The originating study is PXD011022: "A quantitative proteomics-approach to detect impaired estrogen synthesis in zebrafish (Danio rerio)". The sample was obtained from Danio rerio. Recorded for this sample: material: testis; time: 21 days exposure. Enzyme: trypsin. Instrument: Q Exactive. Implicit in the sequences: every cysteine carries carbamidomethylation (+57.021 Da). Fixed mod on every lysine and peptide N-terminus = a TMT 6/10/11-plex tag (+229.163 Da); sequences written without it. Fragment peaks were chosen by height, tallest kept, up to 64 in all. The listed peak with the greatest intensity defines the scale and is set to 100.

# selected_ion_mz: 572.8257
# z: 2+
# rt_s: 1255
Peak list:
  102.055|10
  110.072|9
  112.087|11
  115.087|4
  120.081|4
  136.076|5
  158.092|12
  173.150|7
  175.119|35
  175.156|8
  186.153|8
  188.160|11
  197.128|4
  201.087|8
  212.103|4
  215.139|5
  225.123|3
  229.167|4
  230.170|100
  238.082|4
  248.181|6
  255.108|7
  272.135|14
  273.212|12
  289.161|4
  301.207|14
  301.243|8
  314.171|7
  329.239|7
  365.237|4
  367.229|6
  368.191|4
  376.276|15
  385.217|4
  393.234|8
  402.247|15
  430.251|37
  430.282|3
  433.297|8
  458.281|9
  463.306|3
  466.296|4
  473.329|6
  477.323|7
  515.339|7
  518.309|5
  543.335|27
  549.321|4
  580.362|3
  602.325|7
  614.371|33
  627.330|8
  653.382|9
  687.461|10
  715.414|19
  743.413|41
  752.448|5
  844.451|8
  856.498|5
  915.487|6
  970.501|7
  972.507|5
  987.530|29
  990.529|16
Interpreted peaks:
m/z 175.119: y1+ +R
m/z 289.161: y2+ +N
m/z 402.247: y3+ +L
m/z 602.325: y5+ +AE
m/z 715.414: y6+ +I
m/z 844.451: y7+ +E
m/z 301.207: b1+ +A
m/z 430.251: b2+ +E
m/z 543.335: b3+ +I
m/z 614.371: b4+ +A
m/z 743.413: b5+ +E
m/z 856.498: b6+ +L
m/z 158.092: y1-NH3+
m/z 272.135: y2-NH3+
m/z 385.217: y3-NH3+
m/z 273.212: a1+
m/z 515.339: a3+
m/z 201.087: internal AE
m/z 314.171: internal EIA
m/z 102.055: imm. E
m/z 112.087: imm. R-NH3
m/z 230.170: whole tag
Proposed peptides:
1. AEIAELNR: 99%
PTMs: only the fixed ones
Monoisotopic mass: 1143.6451 Da
Bond coverage: 7 of 7
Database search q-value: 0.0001